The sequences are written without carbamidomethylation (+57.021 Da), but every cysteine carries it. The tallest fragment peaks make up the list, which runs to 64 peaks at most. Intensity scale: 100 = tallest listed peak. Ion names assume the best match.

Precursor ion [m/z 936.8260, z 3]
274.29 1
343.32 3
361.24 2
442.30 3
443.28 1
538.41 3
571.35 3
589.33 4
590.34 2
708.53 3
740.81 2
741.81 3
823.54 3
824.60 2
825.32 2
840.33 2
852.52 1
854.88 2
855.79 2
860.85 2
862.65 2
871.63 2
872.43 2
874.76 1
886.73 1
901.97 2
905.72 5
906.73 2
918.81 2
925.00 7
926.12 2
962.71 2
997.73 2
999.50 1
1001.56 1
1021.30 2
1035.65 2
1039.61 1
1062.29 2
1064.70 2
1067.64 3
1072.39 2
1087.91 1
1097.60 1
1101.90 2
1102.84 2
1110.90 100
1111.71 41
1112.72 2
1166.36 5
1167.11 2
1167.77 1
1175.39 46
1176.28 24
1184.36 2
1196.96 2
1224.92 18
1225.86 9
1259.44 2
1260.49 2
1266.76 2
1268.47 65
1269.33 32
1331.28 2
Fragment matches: b3-18 = 343.32; b3 = 361.24; b4-18 = 442.30; y4 = 538.41; b5-18 = 571.35; b5 = 589.33; b5+i = 590.34; y6 = 708.53; y20^3 = 740.81; y13^2 = 741.81; y7 = 823.54; y7+i = 824.60; y16^2 = 905.72; y9 = 1067.64; y20-18^2 = 1101.90; y20^2 = 1110.90; y21-18^2 = 1166.36; y21^2 = 1175.39; y22^2 = 1224.92; y23-18^2 = 1259.44; y23^2 = 1268.47
Peptide candidates:
- CLSVEPEALTLISEQAMIDVAHLLR (confidence 0.99)
Calculated monoisotopic mass: 2807.4561 Da | Precursor mass error: +0.0 ppm | Matched intensity: 61% | Bonds covered: 10 of 24 | Residues the ladder does not order: C1-L2, P6-L9, T10-I12, S13-A16, M17-I18, V20-A21, H22-R25

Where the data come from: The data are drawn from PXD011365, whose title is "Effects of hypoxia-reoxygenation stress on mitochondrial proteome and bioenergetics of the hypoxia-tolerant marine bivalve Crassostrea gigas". This one is from Magallana gigas. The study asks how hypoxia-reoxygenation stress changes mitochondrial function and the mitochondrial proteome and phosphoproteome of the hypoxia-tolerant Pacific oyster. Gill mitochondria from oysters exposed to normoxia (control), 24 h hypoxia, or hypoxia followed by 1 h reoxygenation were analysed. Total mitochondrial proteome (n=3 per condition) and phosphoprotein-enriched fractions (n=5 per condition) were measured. Proteolysis was carried out with trypsin. Expect fragment mass errors of up to 0.5 m/z.